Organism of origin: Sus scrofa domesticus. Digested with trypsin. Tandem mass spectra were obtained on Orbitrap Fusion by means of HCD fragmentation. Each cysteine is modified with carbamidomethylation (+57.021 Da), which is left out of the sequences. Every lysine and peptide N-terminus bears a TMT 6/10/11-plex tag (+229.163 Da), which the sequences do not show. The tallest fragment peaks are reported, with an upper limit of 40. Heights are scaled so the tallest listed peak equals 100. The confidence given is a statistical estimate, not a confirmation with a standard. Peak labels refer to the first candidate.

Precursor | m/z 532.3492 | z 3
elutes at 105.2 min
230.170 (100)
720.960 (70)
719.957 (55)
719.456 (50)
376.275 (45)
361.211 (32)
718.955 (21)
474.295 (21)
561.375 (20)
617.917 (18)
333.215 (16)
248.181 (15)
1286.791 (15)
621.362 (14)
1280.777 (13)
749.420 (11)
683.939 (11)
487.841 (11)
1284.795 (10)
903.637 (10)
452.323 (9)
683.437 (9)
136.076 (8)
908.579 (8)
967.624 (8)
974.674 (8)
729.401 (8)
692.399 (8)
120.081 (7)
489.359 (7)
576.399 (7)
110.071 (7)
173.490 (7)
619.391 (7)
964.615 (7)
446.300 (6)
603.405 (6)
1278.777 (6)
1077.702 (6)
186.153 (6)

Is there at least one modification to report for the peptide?
None.

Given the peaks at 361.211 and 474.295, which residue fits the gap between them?
The peaks are 113.084 apart, matching leucine or isoleucine (L/I) with residue mass 113.084.

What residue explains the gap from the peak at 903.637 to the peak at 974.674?
Between the peaks lies a gap of 71.037, matching alanine (A), for which the residue mass is 71.037.

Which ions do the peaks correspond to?
376.28 y1 +K; 903.64 y4 +GIK; 452.32 y4^2; 974.67 y5 +A; 487.84 y5^2; 561.38 y6^2 +F; 617.92 y7^2 +I; 361.21 b1 +M; 474.30 b2 +I; 621.36 b3 +F; 692.40 b4 +A; 749.42 b5 +G; 333.22 a1; 446.30 a2; 120.08 imm(F); 230.17 tag ion

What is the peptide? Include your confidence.
1. MIFAGIKK (99%)